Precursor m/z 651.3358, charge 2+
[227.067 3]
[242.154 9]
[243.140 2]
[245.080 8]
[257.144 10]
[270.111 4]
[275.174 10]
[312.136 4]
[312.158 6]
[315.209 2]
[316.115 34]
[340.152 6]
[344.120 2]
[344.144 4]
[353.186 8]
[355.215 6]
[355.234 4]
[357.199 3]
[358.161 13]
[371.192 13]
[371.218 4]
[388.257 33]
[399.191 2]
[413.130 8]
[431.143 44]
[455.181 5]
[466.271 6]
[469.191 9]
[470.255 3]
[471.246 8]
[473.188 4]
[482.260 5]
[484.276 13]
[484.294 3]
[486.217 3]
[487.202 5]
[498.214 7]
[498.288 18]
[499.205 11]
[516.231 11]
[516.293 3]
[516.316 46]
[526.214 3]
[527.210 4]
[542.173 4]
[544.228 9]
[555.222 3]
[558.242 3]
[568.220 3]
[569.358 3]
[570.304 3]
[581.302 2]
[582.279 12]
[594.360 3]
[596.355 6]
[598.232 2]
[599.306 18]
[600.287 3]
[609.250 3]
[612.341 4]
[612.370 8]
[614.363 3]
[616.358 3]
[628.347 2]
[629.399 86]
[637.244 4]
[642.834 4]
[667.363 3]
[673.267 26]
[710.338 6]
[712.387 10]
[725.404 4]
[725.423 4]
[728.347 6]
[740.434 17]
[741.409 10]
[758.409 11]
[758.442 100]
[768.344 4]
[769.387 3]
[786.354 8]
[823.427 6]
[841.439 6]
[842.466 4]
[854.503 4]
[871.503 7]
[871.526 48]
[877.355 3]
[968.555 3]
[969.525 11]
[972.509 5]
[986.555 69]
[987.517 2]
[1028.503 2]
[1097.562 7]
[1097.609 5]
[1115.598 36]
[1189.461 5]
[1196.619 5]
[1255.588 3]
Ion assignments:
758.44  y6+
629.40  y5+
986.56  y8+
871.53  y7+
516.32  y4+
431.14  b4+
1115.60  y9+
316.12  b3+
388.26  y3+
673.27  b6+
740.43  y6-H2O+
484.28  internal-LELQ
358.16  internal-EDL
371.19  internal-ELQ
516.23  a5+
969.53  y8-NH3+
275.17  y2+
741.41  y6-NH3+
544.23  b5+
786.35  b7+
413.13  b4-H2O+
612.37  y5-NH3+
471.25  internal-DLEL
353.19  internal-ELQ-H2O
340.15  internal-EDL-H2O
487.20  internal-EDLE
355.23  internal-LQI
854.50  y7-NH3+
768.34  b7-H2O+
526.21  b5-H2O+
Best hit: DAEDLELQIQK (confidence 0.99)
Mods: none
Calculated mass: 1300.6511 Da
Error: +4.6 ppm
Share of listed intensity explained: 66%
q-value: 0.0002

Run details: Protease: trypsin. Acquisition instrument: timsTOF Pro.